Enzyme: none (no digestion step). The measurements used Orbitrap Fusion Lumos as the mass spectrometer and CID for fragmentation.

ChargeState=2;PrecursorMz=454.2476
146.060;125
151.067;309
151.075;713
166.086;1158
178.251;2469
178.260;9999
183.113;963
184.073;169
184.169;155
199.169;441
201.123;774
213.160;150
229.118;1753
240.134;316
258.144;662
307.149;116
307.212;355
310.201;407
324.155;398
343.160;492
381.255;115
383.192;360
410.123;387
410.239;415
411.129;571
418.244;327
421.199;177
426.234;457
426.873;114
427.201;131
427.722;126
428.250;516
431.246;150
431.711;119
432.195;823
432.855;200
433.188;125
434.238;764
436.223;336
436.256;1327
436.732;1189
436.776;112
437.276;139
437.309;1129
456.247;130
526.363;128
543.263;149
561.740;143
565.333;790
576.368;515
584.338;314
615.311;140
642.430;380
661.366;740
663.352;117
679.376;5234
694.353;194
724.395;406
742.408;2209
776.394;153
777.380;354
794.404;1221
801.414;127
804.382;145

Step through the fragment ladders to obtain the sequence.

Precursor m/z 454.2476, charge 2+, neutral mass 906.481 Da.

The y-ion series, read from the C-terminus, with a start of 19.018 (water plus a proton):
y1 166.086: +147.068 = F
y3 324.155: +158.069 = possibly A + S, or G + T (order not shown)
y5 565.333: +241.178 = possibly K + L/I (order not shown)
y6 679.376: +114.043 = N
y7 794.404: +115.028 = D
From the final y ion to the full peptide (MH+): 113.08 = L/I

b ions read from the N-terminal end; the starting point is a proton (1.007):
b2 229.118: +228.111 = possibly D + L/I, or E + V, or M + P (order not shown)
b3 343.160: +114.042 = N
b4 456.247: +113.087 = L/I
b5 584.338: +128.091 = K
b7 742.408: +158.070 = possibly A + S, or G + T (order not shown)
MH+ less water exceeds the last b ion by 147.07, corresponding to F

From these steps alone: LDNLK{158.070}F. Mass does not tell L from I, so L stands for either.

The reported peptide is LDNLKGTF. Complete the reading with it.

GT accounts for the 158.070 gap (calc. 158.069).
Peptide mass: 906.481 Da (calculated).

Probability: 99%
Explained peaks:
| m/z | ion |
|---|---|
| 166.09 | y1 |
| 201.12 | a2 |
| 229.12 | b2 |
| 324.16 | y3 |
| 343.16 | b3 |
| 428.25 | a4 |
| 434.24 | y4-H2O |
| 456.25 | b4 |
| 565.33 | y5 |
| 584.34 | b5 |
| 661.37 | y6-H2O |
| 679.38 | y6 |
| 724.40 | b7-H2O |
| 742.41 | b7 |
| 776.39 | y7-H2O |
| 777.38 | y7-NH3 |
| 794.40 | y7 |